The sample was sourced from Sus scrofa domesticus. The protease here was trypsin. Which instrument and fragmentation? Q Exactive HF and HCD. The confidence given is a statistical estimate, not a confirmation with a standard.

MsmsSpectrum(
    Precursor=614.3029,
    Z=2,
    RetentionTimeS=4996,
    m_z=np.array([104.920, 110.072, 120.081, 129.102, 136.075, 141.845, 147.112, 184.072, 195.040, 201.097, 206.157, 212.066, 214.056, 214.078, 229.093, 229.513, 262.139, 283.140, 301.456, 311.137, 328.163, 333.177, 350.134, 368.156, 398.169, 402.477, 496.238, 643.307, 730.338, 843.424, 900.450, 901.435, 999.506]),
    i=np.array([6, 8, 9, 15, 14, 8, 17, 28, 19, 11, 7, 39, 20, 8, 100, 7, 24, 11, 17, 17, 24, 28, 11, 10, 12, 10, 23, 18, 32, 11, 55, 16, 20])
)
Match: NNVGLSFYADK
Estimated probability: 99%
Molecular formula: C55H82N14O18
Intensity explained: 75%
Bond coverage: 9 of 10
Precursor neutral mass: 1226.591 Da
Residues the ladder does not order: none
Peaks accounted for: 147.112 y(1) +K | 262.139 y(2) +D | 333.177 y(3) +A | 496.238 y(4) +Y | 643.307 y(5) +F | 730.338 y(6) +S | 843.424 y(7) +L | 900.450 y(8) +G | 999.506 y(9) +V | 229.093 b(2) +NN | 328.163 b(3) +V | 129.102 y(1)-H2O | 212.066 b(2)-NH3 | 311.137 b(3)-NH3 | 368.156 b(4)-NH3 | 201.097 a(2) | 350.134 int. YAD | 398.169 int. SFY | 120.081 Imm-F | 136.075 Imm-Y